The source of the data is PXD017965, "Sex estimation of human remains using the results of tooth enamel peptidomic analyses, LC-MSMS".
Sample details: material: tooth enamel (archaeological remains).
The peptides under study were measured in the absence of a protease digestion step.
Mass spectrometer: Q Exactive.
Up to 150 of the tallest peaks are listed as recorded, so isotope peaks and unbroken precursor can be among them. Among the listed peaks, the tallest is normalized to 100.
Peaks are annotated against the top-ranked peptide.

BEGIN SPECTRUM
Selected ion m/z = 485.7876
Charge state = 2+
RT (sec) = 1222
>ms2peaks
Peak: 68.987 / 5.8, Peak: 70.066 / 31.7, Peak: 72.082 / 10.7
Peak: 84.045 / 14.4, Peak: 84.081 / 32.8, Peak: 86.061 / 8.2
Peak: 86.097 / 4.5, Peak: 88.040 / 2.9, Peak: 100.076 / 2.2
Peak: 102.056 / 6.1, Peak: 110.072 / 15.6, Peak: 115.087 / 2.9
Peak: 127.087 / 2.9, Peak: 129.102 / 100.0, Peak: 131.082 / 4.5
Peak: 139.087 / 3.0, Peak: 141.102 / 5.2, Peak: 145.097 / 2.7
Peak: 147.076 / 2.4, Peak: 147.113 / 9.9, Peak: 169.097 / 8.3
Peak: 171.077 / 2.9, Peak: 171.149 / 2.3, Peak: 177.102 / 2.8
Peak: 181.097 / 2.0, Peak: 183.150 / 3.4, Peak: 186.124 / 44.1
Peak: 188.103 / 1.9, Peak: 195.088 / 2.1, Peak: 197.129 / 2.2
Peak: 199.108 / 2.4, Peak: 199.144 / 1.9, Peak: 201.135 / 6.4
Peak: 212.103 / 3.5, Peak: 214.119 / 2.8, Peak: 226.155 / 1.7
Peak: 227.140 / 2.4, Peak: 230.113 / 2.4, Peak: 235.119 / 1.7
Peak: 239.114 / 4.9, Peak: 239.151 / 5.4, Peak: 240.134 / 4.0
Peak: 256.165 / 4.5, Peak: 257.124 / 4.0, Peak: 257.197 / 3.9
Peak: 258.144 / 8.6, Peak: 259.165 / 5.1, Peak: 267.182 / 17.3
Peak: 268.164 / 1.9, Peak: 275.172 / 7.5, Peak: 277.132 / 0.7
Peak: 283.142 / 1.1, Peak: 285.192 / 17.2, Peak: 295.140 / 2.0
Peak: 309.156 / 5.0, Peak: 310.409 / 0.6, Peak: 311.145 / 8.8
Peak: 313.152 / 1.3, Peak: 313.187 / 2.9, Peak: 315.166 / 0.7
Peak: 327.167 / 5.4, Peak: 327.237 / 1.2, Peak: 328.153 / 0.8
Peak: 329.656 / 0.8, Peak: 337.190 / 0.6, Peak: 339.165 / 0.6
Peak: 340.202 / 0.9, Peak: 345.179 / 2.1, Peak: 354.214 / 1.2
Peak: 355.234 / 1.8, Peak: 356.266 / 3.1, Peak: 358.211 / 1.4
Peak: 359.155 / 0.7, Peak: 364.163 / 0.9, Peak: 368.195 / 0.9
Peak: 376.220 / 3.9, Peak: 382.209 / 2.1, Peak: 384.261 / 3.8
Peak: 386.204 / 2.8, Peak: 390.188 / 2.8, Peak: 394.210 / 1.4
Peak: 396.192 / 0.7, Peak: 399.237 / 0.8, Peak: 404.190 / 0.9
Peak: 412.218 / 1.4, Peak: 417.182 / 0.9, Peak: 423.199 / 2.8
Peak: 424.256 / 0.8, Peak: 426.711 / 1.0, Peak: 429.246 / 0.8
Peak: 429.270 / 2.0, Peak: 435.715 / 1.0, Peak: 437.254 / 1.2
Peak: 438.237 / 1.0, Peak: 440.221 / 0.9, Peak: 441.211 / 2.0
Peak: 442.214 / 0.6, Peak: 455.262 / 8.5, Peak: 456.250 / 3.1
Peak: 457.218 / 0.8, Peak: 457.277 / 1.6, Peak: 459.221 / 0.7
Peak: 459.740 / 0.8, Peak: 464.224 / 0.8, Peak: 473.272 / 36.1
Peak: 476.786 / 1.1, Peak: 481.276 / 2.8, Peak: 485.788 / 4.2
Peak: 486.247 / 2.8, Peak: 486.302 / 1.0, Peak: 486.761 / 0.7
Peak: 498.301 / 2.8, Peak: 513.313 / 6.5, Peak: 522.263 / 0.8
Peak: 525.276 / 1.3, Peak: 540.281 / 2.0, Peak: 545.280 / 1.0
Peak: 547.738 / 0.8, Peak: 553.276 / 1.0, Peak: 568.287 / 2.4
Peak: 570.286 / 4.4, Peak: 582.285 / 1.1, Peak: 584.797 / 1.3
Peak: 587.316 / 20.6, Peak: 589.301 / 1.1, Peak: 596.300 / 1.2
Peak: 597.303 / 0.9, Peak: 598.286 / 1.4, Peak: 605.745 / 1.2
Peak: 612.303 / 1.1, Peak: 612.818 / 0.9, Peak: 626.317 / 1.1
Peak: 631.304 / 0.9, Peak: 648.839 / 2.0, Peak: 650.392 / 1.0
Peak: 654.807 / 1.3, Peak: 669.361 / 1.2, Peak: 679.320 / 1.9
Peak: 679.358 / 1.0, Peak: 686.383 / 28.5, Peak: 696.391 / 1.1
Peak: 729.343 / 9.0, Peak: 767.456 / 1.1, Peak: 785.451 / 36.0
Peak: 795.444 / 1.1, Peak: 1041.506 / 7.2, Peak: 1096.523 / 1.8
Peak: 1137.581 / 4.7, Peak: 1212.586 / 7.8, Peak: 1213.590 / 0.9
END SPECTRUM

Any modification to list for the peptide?
None.

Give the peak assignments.
y1 = 147.113, y2 = 275.172, y3 = 376.220, y4 = 473.272, y5 = 587.316, y6 = 686.383, y7 = 785.451, y8^2+ = 457.277, b2 = 186.124, b3 = 285.192, b4 = 384.261, b5 = 498.301, y1-H2O = 129.102, y2-NH3 = 258.144, y3-H2O = 358.211, y4-H2O = 455.262, y4-NH3 = 456.250, y5-NH3 = 570.286, y6-NH3 = 669.361, b2-NH3 = 169.097, b3-H2O = 267.182, b3-NH3 = 268.164, b5-NH3 = 481.276, a3 = 257.197, a4 = 356.266, parent-H2O^2+ = 476.786, parent^2+ = 485.788, VV-CO internal = 171.149, PT-H2O internal = 181.097, PT internal = 199.108, VV internal = 199.144, NP internal = 212.103, VN internal = 214.119, TQ internal = 230.113, NPT-H2O internal = 295.140, PTQ-H2O internal = 309.156, NPT internal = 313.152, VVN internal = 313.187, PTQ internal = 327.167, KVV internal = 327.237, VNPT internal = 412.218, NPTQ internal = 441.211, P immonium = 70.066, V immonium = 72.082, Q-NH3 immonium = 84.045, K-NH3 immonium = 84.081, NPTQ internal M+1 = 442.214

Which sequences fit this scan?
GKVVNPTQK
P(correct): 0.99

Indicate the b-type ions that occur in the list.
b2, b3, b4 and b5.